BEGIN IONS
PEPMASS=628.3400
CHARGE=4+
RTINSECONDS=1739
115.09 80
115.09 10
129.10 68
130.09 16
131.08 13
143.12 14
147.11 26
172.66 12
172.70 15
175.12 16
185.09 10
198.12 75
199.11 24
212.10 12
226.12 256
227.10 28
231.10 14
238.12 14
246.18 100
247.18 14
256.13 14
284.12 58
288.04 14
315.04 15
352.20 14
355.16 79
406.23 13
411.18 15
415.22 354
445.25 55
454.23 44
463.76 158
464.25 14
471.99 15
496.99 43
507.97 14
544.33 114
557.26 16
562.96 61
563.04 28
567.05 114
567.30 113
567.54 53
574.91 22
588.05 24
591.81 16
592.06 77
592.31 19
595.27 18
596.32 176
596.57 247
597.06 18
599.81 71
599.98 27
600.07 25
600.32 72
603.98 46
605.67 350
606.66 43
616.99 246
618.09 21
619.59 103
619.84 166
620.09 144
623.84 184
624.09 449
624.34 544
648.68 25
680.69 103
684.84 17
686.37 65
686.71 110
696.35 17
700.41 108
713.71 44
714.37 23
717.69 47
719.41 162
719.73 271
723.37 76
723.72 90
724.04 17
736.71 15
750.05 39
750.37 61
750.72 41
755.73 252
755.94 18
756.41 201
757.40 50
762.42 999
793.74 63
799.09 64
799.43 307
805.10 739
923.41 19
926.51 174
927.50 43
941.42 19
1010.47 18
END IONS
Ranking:
  PQEVLEMRNKIREQNRQDVK: probable, 90%
Intensity explained: 47%
Backbone bonds with an ion: 8 of 19
Protein's organism: Homo sapiens
Order taken from the database: M7-D18
Marked peaks:
147.11	y1
246.18	y2
605.67	y14+++
648.68	y15+++
686.37	y16+++
719.41	y17+++
762.42	y18+++
805.10	y19+++
226.12	b2
355.16	b3
454.23	b4
696.35	b6
755.73	b18+++
129.10	y1-H2O
130.09	y1-NH3
198.12	a2
623.84	p-H2O++++
624.09	p-NH3++++
624.34	p-NH3++++ isotope
686.71	y16+++ isotope

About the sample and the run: The biological source of the sample is Homo sapiens. Fragmentation technique: HCD.